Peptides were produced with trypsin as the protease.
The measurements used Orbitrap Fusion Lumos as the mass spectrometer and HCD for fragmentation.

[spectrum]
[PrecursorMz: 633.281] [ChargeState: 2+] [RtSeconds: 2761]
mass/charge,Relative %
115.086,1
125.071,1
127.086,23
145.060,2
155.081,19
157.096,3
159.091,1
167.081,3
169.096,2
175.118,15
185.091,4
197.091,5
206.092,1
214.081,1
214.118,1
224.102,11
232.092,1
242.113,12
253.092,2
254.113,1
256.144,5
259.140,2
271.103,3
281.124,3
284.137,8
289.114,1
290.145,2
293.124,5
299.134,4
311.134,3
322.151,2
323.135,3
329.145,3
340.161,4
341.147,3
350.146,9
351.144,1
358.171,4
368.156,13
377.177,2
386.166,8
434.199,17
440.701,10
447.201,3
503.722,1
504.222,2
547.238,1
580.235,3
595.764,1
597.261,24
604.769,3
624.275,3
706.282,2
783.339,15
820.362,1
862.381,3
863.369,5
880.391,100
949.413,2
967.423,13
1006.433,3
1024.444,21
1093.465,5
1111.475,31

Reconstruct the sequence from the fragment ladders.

Precursor neutral mass is 1264.547 Da (m/z 633.281, charge state 2+).

Series: y; read from: C-terminus; start: water plus a proton (19.018):
y1 175.118: +156.100 = R
y2 290.145: +115.027 = D
y3 377.177: +87.032 = S
y4 434.199: +57.022 = G
y5 597.261: +163.062 = Y
y6 783.339: +186.078 = W
y7 880.391: +97.052 = P
y8 967.423: +87.032 = S
y9 1024.444: +57.021 = G
y10 1111.475: +87.031 = S
Delta (MH+ - last y): 154.08 = possibly G + P

b ladder as read from the N-terminus, with a proton (1.007) as the base:
b2 155.081: +154.074 = possibly G + P
b3 242.113: +87.032 = S
b4 299.134: +57.021 = G
b5 386.166: +87.032 = S

Together the steps give {154.074}SGSPWYGSDR, with each open stretch written as its mass.

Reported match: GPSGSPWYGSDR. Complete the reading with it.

Gap 154.074 -> GP (154.074)
Peptide mass: 1264.547 Da (calculated).

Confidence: 99%
Peak identities:
m/z 127.086: a2
m/z 145.060: internal-SG
m/z 155.081: b2
m/z 157.096: internal-PS-CO
m/z 159.091: imm W
m/z 167.081: internal-PS-H2O
m/z 175.118: y1
m/z 185.091: internal-PS
m/z 214.081: internal-SGS-H2O
m/z 214.118: a3
m/z 224.102: b3-H2O
m/z 232.092: internal-SGS
m/z 242.113: b3
m/z 256.144: internal-PW-CO
m/z 281.124: b4-H2O
m/z 284.137: internal-PW
m/z 290.145: y2
m/z 299.134: b4
m/z 329.145: internal-PSGS
m/z 358.171: a5
m/z 368.156: b5-H2O
m/z 377.177: y3
m/z 386.166: b5
m/z 434.199: y4
m/z 440.701: y7 2+
m/z 447.201: internal-PWY
m/z 503.722: y9-H2O 2+
m/z 504.222: internal-PWYG
m/z 547.238: y10-H2O 2+
m/z 580.235: y5-NH3
m/z 595.764: y11-H2O 2+
m/z 597.261: y5
m/z 604.769: y11 2+
m/z 624.275: precursor-H2O 2+
m/z 706.282: internal-PWYGSD
m/z 783.339: y6
m/z 862.381: y7-H2O
m/z 863.369: y7-NH3
m/z 880.391: y7
m/z 949.413: y8-H2O
m/z 967.423: y8
m/z 1006.433: y9-H2O
m/z 1024.444: y9
m/z 1093.465: y10-H2O
m/z 1111.475: y10